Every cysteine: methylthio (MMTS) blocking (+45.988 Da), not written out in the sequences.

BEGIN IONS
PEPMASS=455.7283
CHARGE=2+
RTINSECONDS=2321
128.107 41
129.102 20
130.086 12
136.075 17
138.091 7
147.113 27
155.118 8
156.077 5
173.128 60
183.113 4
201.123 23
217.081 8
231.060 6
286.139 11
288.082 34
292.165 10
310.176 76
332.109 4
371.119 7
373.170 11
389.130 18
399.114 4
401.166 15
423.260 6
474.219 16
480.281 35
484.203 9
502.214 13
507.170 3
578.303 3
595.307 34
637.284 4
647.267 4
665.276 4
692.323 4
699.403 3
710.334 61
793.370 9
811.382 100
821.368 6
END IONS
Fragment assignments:
- y1-H2O, 129.10
- y1-NH3, 130.09
- imm. Y, 136.08
- y1, 147.11
- a2, 173.13
- b2-H2O, 183.11
- b2, 201.12
- TD internal, 217.08
- DD internal, 231.06
- DGL internal, 286.14
- DDG internal, 288.08
- y2-H2O, 292.17
- y2, 310.18
- TDD internal, 332.11
- TDDG internal, 389.13
- DDGL internal, 401.17
- y3, 423.26
- y4, 480.28
- y5, 595.31
- y6-H2O, 692.32
- y6, 710.33
- y7-H2O, 793.37
- y7, 811.38
Peptide call: VTDDGLYK, probability 99%
Elemental formula: C40H63N9O15
Monoisotopic mass: 909.4444 Da
Explained intensity: 80%
Bonds covered: 7 of 7
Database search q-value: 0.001
Precursor neutral mass: 909.442 Da

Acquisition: Sample species: Marchantia polymorpha. Proteolysis was carried out with trypsin. Fragment spectra were generated by HCD and measured on Orbitrap Exploris 480.